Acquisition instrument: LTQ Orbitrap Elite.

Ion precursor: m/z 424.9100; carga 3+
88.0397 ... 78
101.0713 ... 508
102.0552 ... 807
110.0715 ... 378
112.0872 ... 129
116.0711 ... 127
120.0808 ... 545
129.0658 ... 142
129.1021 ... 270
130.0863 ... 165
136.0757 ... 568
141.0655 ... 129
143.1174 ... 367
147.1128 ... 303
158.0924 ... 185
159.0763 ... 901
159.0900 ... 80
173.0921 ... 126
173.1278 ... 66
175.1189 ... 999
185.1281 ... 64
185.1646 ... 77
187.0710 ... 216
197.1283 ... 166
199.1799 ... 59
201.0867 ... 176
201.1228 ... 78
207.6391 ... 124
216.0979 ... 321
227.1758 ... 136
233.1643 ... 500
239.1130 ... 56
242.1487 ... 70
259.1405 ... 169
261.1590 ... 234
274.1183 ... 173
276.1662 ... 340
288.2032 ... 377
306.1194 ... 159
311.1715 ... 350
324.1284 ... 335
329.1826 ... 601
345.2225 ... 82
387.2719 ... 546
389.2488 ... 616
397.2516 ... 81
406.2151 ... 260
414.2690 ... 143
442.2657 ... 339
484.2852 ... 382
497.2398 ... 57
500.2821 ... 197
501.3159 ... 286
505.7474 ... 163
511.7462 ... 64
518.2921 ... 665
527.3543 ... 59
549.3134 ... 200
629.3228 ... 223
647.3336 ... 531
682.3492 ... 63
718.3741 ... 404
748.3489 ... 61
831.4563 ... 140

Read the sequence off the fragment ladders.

Precursor at m/z 424.9100 and 3+, hence neutral mass 1271.708 Da.

y ions read from the C-terminal end; the starting point is water plus a proton (19.018):
y1 175.1189: +156.1011 = R
y2 276.1662: +101.0473 = T
y3 389.2488: +113.0826 = L/I
y4 518.2921: +129.0433 = perhaps E
y5 647.3336: +129.0415 = E
y6 718.3741: +71.0405 = A
y7 831.4563: +113.0822 = L/I
Whole peptide (MH+) minus the last y ion: 441.26 = a gap (residues unknown)

b series, N-terminal residue first, counted from a proton (1.007):
b2 201.1228: +200.1155 = maybe L/I + S, or T + V; order not shown
b3 329.1826: +128.0598 = Q
b4 442.2657: +113.0831 = L/I

That gives (200.1155 Da)QLLAE(129.0433 Da)LTR; these steps do not settle the rest. L stands for leucine or isoleucine, which have the same mass.

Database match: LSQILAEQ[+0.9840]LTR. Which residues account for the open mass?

LS weighs 200.116, for the gap of 200.1155.
Q[+0.9840] weighs 129.043, for the gap of 129.0433.
Total: 1271.709 Da calculated, 1271.708 Da from the precursor.

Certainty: high
Peak identities: 101.0713 is Q immonium | 102.0552 is E immonium | 112.0872 is R-NH3 immonium | 158.0924 is y1-NH3 | 173.1278 is a2 | 175.1189 is y1 | 201.1228 is b2 | 259.1405 is y2-NH3 | 276.1662 is y2 | 311.1715 is b3-H2O | 329.1826 is b3 | 389.2488 is y3 | 414.2690 is a4 | 442.2657 is b4 | 500.2821 is y4-H2O | 518.2921 is y4 | 629.3228 is y5-H2O | 647.3336 is y5 | 718.3741 is y6 | 831.4563 is y7